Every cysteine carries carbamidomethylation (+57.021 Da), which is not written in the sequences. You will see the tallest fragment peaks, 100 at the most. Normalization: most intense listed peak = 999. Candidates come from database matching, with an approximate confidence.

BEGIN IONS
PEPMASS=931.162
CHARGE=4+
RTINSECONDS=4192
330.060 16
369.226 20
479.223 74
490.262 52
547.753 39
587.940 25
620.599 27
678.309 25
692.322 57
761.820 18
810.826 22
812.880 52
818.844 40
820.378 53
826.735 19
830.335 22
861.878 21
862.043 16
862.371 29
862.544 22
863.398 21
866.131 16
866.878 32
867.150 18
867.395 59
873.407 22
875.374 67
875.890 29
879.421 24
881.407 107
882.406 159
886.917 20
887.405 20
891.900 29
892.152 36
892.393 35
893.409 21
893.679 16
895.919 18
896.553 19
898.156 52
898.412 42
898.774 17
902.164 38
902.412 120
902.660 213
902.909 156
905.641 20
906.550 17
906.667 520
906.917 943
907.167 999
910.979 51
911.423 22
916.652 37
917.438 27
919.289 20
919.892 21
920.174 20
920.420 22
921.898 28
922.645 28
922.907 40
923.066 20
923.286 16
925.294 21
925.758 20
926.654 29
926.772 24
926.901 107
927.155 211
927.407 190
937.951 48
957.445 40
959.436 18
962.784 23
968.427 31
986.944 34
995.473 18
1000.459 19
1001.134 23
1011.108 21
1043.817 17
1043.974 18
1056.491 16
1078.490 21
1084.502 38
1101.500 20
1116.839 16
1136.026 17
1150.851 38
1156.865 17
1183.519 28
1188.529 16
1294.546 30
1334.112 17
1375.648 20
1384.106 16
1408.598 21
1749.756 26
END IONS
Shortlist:
* SASQSYNHSGQFNNNLIHSLS(+79.97)FNHHQSDVTDR	0.60
* SASQSYNHSGQFNNNLIHS(+79.97)LSFNHHQSDVTDR	0.40
The fragments leave the site open.
Matched peaks (top candidate):
y(4) 490.262
y(6) 692.322
y(7) 820.378
y(8) 957.445
y(8)²⁺ 479.223
y(9)²⁺ 547.753
y(11)²⁺ 678.309
y(14)²⁺ 861.878
y(15)³⁺ 620.599
y(16)²⁺ 986.944
y(28)³⁺ 1116.839
y(30)³⁺ 1188.529
b(8) 875.374
b(12) 1294.546
b(13) 1408.598
b(14)²⁺ 761.820
b(15)²⁺ 818.844
b(16) 1749.756
b(18)²⁺ 1000.459
b(19)²⁺ 1043.974
y(14)-H3PO4²⁺ 812.880
y(15)-H3PO4²⁺ 881.407
y(15)-NH3²⁺ 921.898
y(16)-H3PO4²⁺ 937.951
b(16)-NH3²⁺ 866.878
b(17)-H2O²⁺ 922.907
b(24)-H3PO4²⁺ 1334.112
precursor-H3PO4⁴⁺ 906.667
precursor-H2O⁴⁺ 926.654
precursor-NH3⁴⁺ 926.901
precursor-H3PO4⁴⁺ 13C 906.917
precursor-H3PO4⁴⁺ 13C2 907.167
precursor-NH3⁴⁺ 13C 927.155
precursor-NH3⁴⁺ 13C2 927.407

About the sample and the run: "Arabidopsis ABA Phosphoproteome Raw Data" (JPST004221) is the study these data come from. Sample source (organism): Arabidopsis thaliana. Experimental condition: strain: Col-0; genotype: wild type; material: shoot; treatment: abscisic acid (ABA); dose: 50 µM; time: 90 min; extract: phosphopeptide enrichment (HAMMOC). enzyme=trypsin. The mass spectrometer used was Q Exactive, with HCD as the fragmentation method.